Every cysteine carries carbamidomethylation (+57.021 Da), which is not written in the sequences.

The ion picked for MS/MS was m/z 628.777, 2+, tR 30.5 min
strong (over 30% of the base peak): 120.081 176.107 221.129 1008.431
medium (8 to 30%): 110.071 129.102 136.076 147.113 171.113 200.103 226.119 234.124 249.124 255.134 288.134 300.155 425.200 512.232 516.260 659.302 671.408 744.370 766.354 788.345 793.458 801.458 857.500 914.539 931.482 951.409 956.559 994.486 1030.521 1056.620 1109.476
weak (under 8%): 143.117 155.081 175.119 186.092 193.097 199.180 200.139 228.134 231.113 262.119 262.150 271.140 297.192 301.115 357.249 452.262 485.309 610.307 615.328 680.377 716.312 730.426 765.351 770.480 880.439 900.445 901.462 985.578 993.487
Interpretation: FTGYEFSYDK [99%]
PTMs: none; Chemical formula: C60H77N11O19; Matched intensity: 48%; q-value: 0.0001; Organism: Scophthalmus maximus; Measured neutral mass: 1255.539 Da; Residues the ladder does not order: Y8-D9
Marked peaks: 147.11 is y1 +K, 425.20 is y3 +YD, 512.23 is y4 +S, 659.30 is y5 +F, 788.35 is y6 +E, 951.41 is y7 +Y, 1008.43 is y8 +G, 1109.48 is y9 +T, 249.12 is b2 +FT, 129.10 is y1-H2O, 231.11 is b2-H2O, 288.13 is b3-H2O, 221.13 is a2, 120.08 is Imm-F, 136.08 is Imm-Y
Likely also present: GGGEVSVTVNPLK, 2+, precursor 628.84. Ions: 301.12 is b4, 357.25 is y3, 671.41 is y6, 770.48 is y7, 900.45 is b10

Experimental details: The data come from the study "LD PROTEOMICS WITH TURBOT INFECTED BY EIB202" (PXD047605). The specimen is from Scophthalmus maximus. Liver homogenised in sucrose buffer, lipid droplets purified by ultracentrifugation and washing, proteins extracted; 4D label-free LC-MS/MS on Q Exactive HF. Sample conditions: material: liver lipid droplets; time: 48 hours post-injection; treatment: PBS injection (control). Digestion: trypsin. Fragmentation: HCD; instrument: Q Exactive HF.